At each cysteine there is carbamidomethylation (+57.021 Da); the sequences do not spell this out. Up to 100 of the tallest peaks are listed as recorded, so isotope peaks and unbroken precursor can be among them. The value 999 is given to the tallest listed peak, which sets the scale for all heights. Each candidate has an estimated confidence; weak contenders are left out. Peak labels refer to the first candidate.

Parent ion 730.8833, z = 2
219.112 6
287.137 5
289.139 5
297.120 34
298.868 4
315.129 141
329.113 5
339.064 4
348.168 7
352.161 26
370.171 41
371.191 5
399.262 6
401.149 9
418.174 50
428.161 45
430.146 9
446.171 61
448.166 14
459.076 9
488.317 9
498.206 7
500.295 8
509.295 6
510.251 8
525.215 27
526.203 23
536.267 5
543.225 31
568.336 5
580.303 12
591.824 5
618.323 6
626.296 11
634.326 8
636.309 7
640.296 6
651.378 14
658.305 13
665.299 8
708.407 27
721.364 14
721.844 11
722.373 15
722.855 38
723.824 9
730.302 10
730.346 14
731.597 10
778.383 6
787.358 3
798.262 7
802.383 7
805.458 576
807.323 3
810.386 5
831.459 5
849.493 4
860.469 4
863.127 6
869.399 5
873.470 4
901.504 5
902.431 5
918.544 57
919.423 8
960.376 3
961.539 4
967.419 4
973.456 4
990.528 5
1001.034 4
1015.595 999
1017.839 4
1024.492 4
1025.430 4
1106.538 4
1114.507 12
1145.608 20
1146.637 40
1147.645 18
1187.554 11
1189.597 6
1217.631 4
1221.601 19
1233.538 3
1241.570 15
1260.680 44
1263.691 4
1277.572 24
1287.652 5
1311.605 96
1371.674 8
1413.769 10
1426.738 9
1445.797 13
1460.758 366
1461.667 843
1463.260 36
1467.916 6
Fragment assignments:
y3 +K(+86.04)VR 488.317
y4 +Y 651.378
y5 +G 708.407
y6 +P 805.458
y7 +L 918.544
y8 +P 1015.595
y9 +M 1146.637
y10 +N 1260.680
b3 +EAN 315.129
b4 +M 446.171
b5 +P 543.225
b8 +LPG 810.386
b9 +Y 973.456
b3-H2O 297.120
b4-H2O 428.161
b5-H2O 525.215
b5-NH3 526.203
a3 287.137
a4 418.174
prec-NH3++ 722.373
prec 1460.758
y9 M+1 1147.645
Leading candidate: EANMPLPGYK(+86.04)VR [0.85]
Modifications: hydroxyisobutyrylation on K10; Calculated monoisotopic mass: 1459.7493 Da; Backbone bonds with an ion: 8 of 11; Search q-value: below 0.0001; Protein's organism: Mus musculus; Observed mass: 1459.752 Da

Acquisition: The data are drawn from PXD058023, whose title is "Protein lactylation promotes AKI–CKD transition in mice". The biological source of the sample is Mus musculus. Kidney tissue ground in liquid nitrogen and lysed in 8 M urea with deacetylase inhibitors (NAM, TSA). Proteins reduced with DTT, alkylated with iodoacetamide and digested with trypsin. Lactyl-lysine peptides enriched, analysed by LC-MS/MS on a timsTOF Pro. The enzyme used for digestion was trypsin. The measurements were made on timsTOF Pro. The peak lists were processed by MaxQuant, which moves fragments of known charge to their 1+ m/z.